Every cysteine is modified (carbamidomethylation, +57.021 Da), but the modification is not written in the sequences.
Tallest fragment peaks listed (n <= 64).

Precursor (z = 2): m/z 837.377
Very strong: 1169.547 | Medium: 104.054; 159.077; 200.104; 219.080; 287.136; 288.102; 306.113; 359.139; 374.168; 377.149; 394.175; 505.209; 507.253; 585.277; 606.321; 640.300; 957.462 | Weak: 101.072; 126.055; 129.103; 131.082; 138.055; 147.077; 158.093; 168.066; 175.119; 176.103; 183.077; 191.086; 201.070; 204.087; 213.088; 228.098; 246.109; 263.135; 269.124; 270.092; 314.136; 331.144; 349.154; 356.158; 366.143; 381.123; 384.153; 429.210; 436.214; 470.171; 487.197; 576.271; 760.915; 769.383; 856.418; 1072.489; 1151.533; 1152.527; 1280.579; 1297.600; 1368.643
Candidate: MSSAQPDTSYVASSSR (prob. 0.99)
Theoretical neutral mass: 1672.7363 Da; Backbone bonds with an ion: 12 of 15; Source protein: Telomerase Cajal body protein 1 (WRAP53, Q9BUR4); Protein's organism: Homo sapiens; Observed mass: 1672.739 Da
Fragment ions:
  101.072 imm Q
  104.054 imm M
  131.082 int(SA-CO)
  158.093 y1-NH3
  159.077 int(SA)
  175.119 y1
  191.086 a2
  200.104 int(AQ)
  201.070 b2-H2O
  213.088 int(PD)
  219.080 b2
  228.098 int(SSA-H2O)
  246.109 int(SSA)
  269.124 int(SAQ-H2O)
  287.136 int(SAQ)
  288.102 b3-H2O
  306.113 b3
  314.136 int(PDT)
  349.154 a4
  359.139 b4-H2O
  374.168 int(SSAQ)
  377.149 b4
  436.214 y4
  487.197 b5-H2O
  505.209 b5
  507.253 y5
  576.271 y11-H2O++
  585.277 y11++
  606.321 y6
  640.300 y12-H2O++
  769.383 y7
  856.418 y8
  957.462 y9
  1072.489 y10
  1151.533 y11-H2O
  1152.527 y11-NH3
  1169.547 y11
  1280.579 y12-NH3
  1297.600 y12
  1368.643 y13

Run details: Sample organism: Homo sapiens. Experimental condition: material: bladder tissue; method: LC-MS/MS, Q Exactive HF. The data were collected using HCD fragmentation.